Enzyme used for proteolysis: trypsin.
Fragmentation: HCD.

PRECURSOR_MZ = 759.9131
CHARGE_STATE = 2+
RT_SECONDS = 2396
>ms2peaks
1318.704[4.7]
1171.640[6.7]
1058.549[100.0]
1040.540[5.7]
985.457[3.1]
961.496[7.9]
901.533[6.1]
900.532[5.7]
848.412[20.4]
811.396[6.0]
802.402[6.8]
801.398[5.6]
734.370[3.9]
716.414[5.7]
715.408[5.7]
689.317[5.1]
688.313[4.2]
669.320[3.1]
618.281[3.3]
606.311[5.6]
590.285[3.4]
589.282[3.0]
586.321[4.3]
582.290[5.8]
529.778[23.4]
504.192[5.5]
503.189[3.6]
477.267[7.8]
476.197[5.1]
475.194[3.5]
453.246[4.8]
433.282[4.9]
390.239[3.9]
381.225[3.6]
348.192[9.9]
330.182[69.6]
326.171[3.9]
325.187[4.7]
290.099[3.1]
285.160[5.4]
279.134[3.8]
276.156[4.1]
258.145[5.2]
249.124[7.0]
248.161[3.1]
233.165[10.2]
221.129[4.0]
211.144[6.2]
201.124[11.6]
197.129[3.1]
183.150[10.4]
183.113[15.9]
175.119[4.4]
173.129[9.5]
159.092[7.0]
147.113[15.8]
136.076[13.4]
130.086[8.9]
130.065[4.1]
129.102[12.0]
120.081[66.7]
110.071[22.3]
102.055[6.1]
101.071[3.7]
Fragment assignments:
147.113	y1
248.161	y2
390.239	y4
477.267	y5
606.311	y6
734.370	y7
848.412	y8
961.496	y9
1058.549	y10
529.778	y10^2
1171.640	y11
586.321	y11^2
1318.704	y12
201.124	b2
348.192	b3
129.102	y1-18
130.086	y1-17
589.282	y6-17
1040.540	y10-18
183.113	b2-18
330.182	b3-18
173.129	a2
183.150	int. LP-28
211.144	int. LP
221.129	int. TF-28
249.124	int. TF
325.187	int. PIN
453.246	int. PINQ
582.290	int. PINQE
669.320	int. PINQES
101.071	immonium Q
102.055	immonium E
120.081	immonium F
Top hit: VTFLPINQESAATK, 99%
Modified residues: none | Calculated mass: 1517.8090 Da | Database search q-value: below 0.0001 | Residues whose order the peaks leave open: V1-T2